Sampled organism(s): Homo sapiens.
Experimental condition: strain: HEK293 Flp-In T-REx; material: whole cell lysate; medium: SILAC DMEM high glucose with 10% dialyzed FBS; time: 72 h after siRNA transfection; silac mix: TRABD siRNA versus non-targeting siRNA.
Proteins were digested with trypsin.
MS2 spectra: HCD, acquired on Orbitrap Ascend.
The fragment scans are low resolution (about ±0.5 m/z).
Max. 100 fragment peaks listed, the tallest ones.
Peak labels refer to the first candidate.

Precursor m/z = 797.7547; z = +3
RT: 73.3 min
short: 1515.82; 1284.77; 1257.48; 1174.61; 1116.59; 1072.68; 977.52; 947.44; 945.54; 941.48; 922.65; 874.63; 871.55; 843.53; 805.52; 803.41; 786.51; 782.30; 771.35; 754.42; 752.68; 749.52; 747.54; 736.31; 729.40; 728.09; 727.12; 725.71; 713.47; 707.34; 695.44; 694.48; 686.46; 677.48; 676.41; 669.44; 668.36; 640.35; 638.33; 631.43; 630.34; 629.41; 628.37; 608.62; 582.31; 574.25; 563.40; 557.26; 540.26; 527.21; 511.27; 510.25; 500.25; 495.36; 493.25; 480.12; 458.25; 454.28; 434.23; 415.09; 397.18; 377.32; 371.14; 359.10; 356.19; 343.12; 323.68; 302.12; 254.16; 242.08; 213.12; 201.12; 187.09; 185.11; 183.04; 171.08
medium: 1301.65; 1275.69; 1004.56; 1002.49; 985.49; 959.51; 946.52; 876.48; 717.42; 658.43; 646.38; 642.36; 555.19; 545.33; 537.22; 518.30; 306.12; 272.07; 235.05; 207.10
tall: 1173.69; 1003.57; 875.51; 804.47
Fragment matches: [(185.11, "y1"), (272.07, "y2"), (371.14, "y3"), (518.30, "y4"), (646.38, "y5"), (323.68, "y5^2"), (717.42, "y6"), (804.47, "y7"), (875.51, "y8"), (946.52, "y9"), (1003.57, "y10"), (1116.59, "y11"), (1173.69, "y12"), (1301.65, "y13"), (1515.82, "y15"), (235.05, "b2"), (306.12, "b3"), (563.40, "b6"), (676.41, "b7"), (747.54, "b8"), (977.52, "b10"), (1275.69, "b13"), (638.33, "b13^2"), (254.16, "y2-H2O"), (628.37, "y5-H2O"), (642.36, "y13-H2O^2"), (545.33, "b6-H2O"), (658.43, "b7-H2O"), (729.40, "b8-H2O"), (959.51, "b10-H2O"), (1072.68, "b11-H2O"), (207.10, "a2"), (434.23, "a5"), (1002.49, "b21-H2O^2 or b21-NH3^2"), (805.52, "y7 isotope"), (947.44, "y9 isotope"), (1004.56, "y10 isotope"), (1174.61, "y12 isotope")]
Rank 1: SFAVGTLAETIQGLGAASAQFVSR(+10.01)
Reliability: very strong
Alternative assignments: none close
Modifications: a heavy SILAC label on R24
Formula: C99[13C]6H169N25[15N]4O34
Mass error: -2.0 ppm
Intensity explained: 62%
Backbone bonds with an ion: 20 of 23
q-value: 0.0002
Taxon: Homo sapiens
Observed mass: 2390.242 Da